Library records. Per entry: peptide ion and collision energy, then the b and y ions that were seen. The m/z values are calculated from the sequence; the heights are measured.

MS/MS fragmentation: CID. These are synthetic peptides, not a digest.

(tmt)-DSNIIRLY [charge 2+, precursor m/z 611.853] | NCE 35
<peaks>
295.165: 3 y2
345.197: 20 b1
432.229: 3 b2
451.266: 11 y3
464.774: 100 b6²⁺
521.316: 10 b7²⁺
546.272: 19 b3
564.350: 5 y4
659.356: 52 b4
677.434: 5 y5
772.440: 22 b5
791.477: 5 y6
878.509: 35 y7
</peaks>

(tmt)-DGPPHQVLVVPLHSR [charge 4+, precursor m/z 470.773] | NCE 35
<peaks>
175.119: 2 y1
200.109: 7 y3²⁺
262.151: 9 y2
305.177: 61 y5²⁺
340.550: 2 y9³⁺
345.197: 19 b1
354.711: 11 y6²⁺
367.195: 18 b5²⁺
383.236: 2 y10³⁺
399.210: 38 y3
402.219: 5 b2
404.245: 2 y7²⁺
428.923: 1 y11³⁺
431.224: 39 b6²⁺
460.787: 7 y8²⁺
461.274: 5 y12³⁺
480.759: 24 b7²⁺
499.271: 4 b3
510.322: 9 y9²⁺
512.294: 27 y4
537.301: 93 b8²⁺
540.314: 4 b13³⁺
569.324: 1 b14³⁺
574.351: 9 y10²⁺
586.835: 100 b9²⁺
596.324: 1 b4
609.347: 93 y5
636.369: 35 b10²⁺
642.880: 2 y11²⁺
691.407: 2 y12²⁺
708.415: 6 y6
733.383: 5 b5
741.438: 4 b12²⁺
807.484: 3 y7
</peaks>

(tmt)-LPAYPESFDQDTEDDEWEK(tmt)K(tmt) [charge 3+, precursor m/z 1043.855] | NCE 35
<peaks>
343.254: 10 b1
367.270: 4 y2²⁺
376.276: 5 y1
431.792: 1 y3²⁺
511.344: 6 b3
524.831: 8 y4²⁺
589.353: 16 y5²⁺
646.866: 19 y6²⁺
674.407: 13 b4
704.380: 6 y7²⁺
733.534: 5 y2
768.901: 2 y8²⁺
819.425: 23 y9²⁺
862.576: 3 y3
876.938: 4 y10²⁺
900.503: 4 b6
940.968: 12 y11²⁺
987.535: 2 b7
998.481: 3 y12²⁺
1048.656: 2 y4
1072.015: 3 y13²⁺
1115.531: 12 y14²⁺
1177.698: 5 y5
1180.052: 2 y15²⁺
1228.579: 48 y16²⁺
1249.630: 13 b9
1292.725: 5 y6
1310.111: 8 y17²⁺
1345.629: 2 y18²⁺
1377.689: 7 b10
1394.156: 100 y19²⁺
1407.752: 3 y7
1492.716: 8 b11
1593.763: 1 b12
1637.842: 3 y9
1752.869: 1 y10
1837.833: 4 b14
1880.928: 1 y11
1952.860: 4 b15
</peaks>

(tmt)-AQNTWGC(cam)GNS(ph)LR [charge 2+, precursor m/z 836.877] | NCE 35
<peaks>
288.203: 89 y2
301.207: 30 b1
422.163: 2 y7²⁺
429.266: 42 b2
455.201: 10 y3
515.202: 9 y8²⁺
543.309: 48 b3
569.244: 5 y4
626.266: 59 y5
644.357: 100 b4
686.777: 19 y11²⁺
786.296: 36 y6
830.436: 4 b5
843.318: 31 y7
887.457: 52 b6
1029.397: 36 y8
1047.488: 63 b7
1104.509: 36 b8
1130.445: 27 y9
1218.552: 58 b9
1244.488: 17 y10
1372.546: 7 y11
1385.551: 6 b10
1498.635: 13 b11
</peaks>

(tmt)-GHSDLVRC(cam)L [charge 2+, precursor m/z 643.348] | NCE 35
<peaks>
274.155: 1 y4²⁺
287.192: 4 b1
292.133: 3 y2
313.658: 4 b4²⁺
370.200: 6 b5²⁺
419.735: 4 b6²⁺
424.251: 6 b2
431.726: 1 y7²⁺
448.234: 4 y3
497.785: 25 b7²⁺
500.256: 1 y8²⁺
511.283: 6 b3
547.302: 12 y4
577.801: 19 b8²⁺
626.310: 100 b4
660.386: 82 y5
739.394: 12 b5
775.413: 4 y6
838.462: 15 b6
862.445: 9 y7
999.504: 6 y8
</peaks>

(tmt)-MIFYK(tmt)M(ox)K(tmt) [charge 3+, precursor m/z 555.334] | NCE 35
<peaks>
361.211: 73 b1
376.276: 59 y1
440.788: 20 y3²⁺
474.295: 75 b2
522.320: 51 y4²⁺
523.311: 32 y2
571.346: 54 b5²⁺
595.854: 95 y5²⁺
621.363: 90 b3
644.864: 58 b6²⁺
652.396: 100 y6²⁺
784.427: 13 b4
880.569: 5 y3
1043.632: 4 y4
1190.701: 3 y5
1288.720: 6 b6
</peaks>

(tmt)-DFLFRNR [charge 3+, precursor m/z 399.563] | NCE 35
<peaks>
175.119: 6 y1
289.162: 6 y2
296.669: 1 y4²⁺
345.197: 40 b1
353.211: 12 y5²⁺
426.746: 100 y6²⁺
454.763: 8 b5²⁺
492.266: 20 b2
511.785: 17 b6²⁺
605.350: 10 b3
</peaks>

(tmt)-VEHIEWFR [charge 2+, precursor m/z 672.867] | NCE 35
<peaks>
322.187: 5 y2
329.239: 25 b1
354.716: 7 b4²⁺
419.237: 34 b5²⁺
444.230: 2 y6²⁺
458.281: 53 b2
508.267: 86 y3
512.277: 27 b6²⁺
585.811: 19 b7²⁺
595.340: 60 b3
637.309: 20 y4
708.424: 35 b4
750.393: 17 y5
837.467: 100 b5
887.452: 60 y6
1016.495: 45 y7
1023.546: 17 b6
1170.615: 21 b7
</peaks>